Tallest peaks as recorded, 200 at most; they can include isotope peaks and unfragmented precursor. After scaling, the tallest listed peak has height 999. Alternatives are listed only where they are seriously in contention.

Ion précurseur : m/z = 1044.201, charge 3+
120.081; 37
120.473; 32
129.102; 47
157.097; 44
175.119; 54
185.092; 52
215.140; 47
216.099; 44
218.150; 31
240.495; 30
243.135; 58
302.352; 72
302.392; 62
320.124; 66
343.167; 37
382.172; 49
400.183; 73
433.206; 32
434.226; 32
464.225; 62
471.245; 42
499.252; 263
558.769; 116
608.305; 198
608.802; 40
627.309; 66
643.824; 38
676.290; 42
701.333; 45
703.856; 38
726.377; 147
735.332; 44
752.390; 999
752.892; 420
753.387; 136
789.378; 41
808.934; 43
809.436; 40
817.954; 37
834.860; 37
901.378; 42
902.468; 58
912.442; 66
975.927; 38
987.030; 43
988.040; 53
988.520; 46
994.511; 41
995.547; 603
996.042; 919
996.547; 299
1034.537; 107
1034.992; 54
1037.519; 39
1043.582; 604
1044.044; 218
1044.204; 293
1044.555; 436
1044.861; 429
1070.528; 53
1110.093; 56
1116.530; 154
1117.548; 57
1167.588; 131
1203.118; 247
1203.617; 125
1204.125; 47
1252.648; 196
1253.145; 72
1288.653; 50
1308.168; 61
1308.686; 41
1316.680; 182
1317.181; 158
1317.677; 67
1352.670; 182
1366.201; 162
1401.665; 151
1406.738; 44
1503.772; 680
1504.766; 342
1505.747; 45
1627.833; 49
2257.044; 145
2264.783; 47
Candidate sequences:
1. SPSQVQVADFGVADLLPPDDKQLLYSEAK, strong, 85%
2. PSSQVQVADFGVADLLPPDDKQLLYSEAK, very weak, 15%
Mods: none; Chemical formula: C140H220N34O47; Monoisotopic mass: 3129.5870 Da; Intensity explained: 50%; Cleavages seen: 14 of 28; Neutral mass: 3129.581 Da
Peaks accounted for (best match): 752.390 = y13^2+ | 1503.772 = y13 | 752.892 = y13^2+ isotope | 1504.766 = y13 isotope | 1044.204 = prec^3+ | 499.252 = b5 | 1203.118 = y22^2+ | 1252.648 = y23^2+ | 1316.680 = y24^2+ | 1366.201 = y25^2+ | 1317.181 = y24^2+ isotope | 1116.530 = b11 | 1401.665 = b14 | 726.377 = b7 | 753.387 = y13^2+ 2nd isotope | 1167.588 = y21^2+ | 1203.617 = y22^2+ isotope | 400.183 = b4 | 1253.145 = y23^2+ isotope | 1317.677 = y24^2+ 2nd isotope | 627.309 = b6 | 320.124 = int. DFG | 912.442 = b9 | 1308.168 = y24-17^2+ | 1110.093 = y20^2+ | 185.092 = b2 | 382.172 = b4-18 | 1627.833 = b16 | 129.102 = y1-18 | 1204.125 = y22^2+ 2nd isotope | 216.099 = int. SQ | 157.097 = a2 | 808.934 = y14^2+ | 809.436 = y14^2+ isotope | 703.856 = y12^2+ | 120.081 = imm. F | 434.226 = y4 | 433.206 = int. VADF | 218.150 = y2

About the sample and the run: The sample was prepared from Homo sapiens. The sample: material: cultured breast cancer cells. Digested with trypsin. Ion dissociation was performed by HCD.